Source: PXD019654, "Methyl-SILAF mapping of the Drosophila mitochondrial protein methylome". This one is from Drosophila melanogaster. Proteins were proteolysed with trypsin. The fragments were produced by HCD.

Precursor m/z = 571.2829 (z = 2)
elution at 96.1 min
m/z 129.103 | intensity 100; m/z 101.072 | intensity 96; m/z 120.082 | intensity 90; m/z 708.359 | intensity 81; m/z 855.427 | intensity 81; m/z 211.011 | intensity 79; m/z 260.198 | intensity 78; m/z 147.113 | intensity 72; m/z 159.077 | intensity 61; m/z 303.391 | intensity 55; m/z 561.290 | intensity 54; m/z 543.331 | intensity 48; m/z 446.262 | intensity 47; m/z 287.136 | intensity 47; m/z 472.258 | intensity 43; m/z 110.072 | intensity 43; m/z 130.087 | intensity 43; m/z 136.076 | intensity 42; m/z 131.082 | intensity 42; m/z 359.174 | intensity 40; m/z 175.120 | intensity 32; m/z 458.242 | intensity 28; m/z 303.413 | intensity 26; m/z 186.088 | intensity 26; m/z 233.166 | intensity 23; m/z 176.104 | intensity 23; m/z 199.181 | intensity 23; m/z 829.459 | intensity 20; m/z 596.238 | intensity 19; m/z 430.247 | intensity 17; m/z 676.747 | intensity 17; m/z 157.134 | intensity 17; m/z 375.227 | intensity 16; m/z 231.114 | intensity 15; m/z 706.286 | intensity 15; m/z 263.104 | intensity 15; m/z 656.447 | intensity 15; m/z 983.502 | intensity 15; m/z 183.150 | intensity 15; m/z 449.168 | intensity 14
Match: TGQFFDADLK - 0.99
PTMs: none
Molecular formula: C52H76N12O17
Calculated monoisotopic mass: 1140.5451 Da
Explained intensity: 59%
Backbone bonds with an ion: 8 of 9
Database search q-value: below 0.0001
Residues whose order the peaks leave open: T1-G2
Identified fragments: 101.072 -> imm(Q); 120.082 -> imm(F); 129.103 -> y1-H2O; 130.087 -> y1-NH3; 131.082 -> a2; 147.113 -> y1; 159.077 -> b2; 186.088 -> internal GQ; 260.198 -> y2; 263.104 -> internal FD; 287.136 -> b3; 375.227 -> y3; 446.262 -> y4; 449.168 -> internal FDAD; 561.290 -> y5; 708.359 -> y6; 855.427 -> y7